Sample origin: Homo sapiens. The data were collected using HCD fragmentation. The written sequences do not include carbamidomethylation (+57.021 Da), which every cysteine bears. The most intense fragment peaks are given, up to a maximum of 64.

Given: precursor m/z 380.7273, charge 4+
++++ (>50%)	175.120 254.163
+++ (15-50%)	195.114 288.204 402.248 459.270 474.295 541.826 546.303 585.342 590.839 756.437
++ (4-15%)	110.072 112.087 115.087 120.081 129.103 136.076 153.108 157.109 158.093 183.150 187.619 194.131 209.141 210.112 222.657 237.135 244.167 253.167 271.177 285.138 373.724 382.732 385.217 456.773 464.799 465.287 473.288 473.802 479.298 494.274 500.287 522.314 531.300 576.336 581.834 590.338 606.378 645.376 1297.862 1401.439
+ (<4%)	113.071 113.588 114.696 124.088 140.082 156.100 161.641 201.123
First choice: RPPSGIRPLSGNIR - 99%
Modifications: none
Chemical formula: C65H114N24O18
Calculated monoisotopic mass: 1518.8743 Da
Explained intensity: 65%
Cleavages seen: 10 of 13
Protein: Intraflagellar transport protein 74 homolog (IFT74, Q96LB3)
Organism: Homo sapiens
Neutral mass: 1518.880 Da
Assigned peaks: 254.163 = b2+ | 175.120 = y1+ | 459.270 = y4+ | 195.114 = internal PP | 585.342 = y11++ | 541.826 = y10++ | 756.437 = y7+ | 402.248 = y3+ | 546.303 = y5+ | 288.204 = y2+ | 373.724 = b7-H2O++ | 385.217 = y3-NH3+ | 158.093 = y1-NH3+ | 590.338 = b6-H2O+ | 112.087 = Imm-R-NH3 | 237.135 = b2-NH3+ | 271.177 = y2-NH3+ | 456.773 = y8++ | 576.336 = y11-H2O++ | 522.314 = b10-H2O++ | 382.732 = b7++ | 157.109 = y1-H2O+ | 201.123 = internal LS